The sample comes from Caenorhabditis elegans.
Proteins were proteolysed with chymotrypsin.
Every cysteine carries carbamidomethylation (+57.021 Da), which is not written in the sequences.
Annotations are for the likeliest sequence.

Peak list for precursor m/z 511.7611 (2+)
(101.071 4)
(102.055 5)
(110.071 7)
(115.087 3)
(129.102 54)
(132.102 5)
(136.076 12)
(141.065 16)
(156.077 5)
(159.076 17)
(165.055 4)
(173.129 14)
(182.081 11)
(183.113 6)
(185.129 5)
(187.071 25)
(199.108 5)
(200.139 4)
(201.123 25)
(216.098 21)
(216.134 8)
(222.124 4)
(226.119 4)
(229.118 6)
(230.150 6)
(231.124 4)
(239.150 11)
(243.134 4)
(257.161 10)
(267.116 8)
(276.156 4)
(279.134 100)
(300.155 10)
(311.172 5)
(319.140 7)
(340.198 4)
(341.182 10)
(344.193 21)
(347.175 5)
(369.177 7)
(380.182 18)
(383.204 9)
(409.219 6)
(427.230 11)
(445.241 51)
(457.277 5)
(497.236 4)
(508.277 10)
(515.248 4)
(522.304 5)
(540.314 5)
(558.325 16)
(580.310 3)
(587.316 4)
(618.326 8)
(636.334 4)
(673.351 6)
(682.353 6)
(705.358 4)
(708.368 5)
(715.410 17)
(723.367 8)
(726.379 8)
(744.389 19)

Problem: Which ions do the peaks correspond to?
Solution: 279.134: y2 | 445.241: SQKT internal | 187.071: b2 | 344.193: SQK internal | 744.389: b7 | 380.182: y3 | 159.076: a2 | 136.076: immonium Y | 182.081: y1 | 508.277: y4 | 300.155: b3 | 726.379: b7-H2O | 618.326: y5-H2O | 723.367: y6 | 369.177: b4-H2O | 457.277: LSQK internal | 705.358: y6-H2O | 497.236: b5-H2O | 636.334: y5 | 101.071: immonium Q | 515.248: b5

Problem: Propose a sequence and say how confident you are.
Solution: ADLSQKTPY (confidence 99%)

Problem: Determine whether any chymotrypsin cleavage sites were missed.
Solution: The missed-cleavage count is 1, with no cut after L3.

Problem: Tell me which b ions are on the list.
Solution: b2, b3, b5 and b7.

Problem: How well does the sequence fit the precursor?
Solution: The calculated m/z comes out at 511.7613, for an error of -0.4 ppm.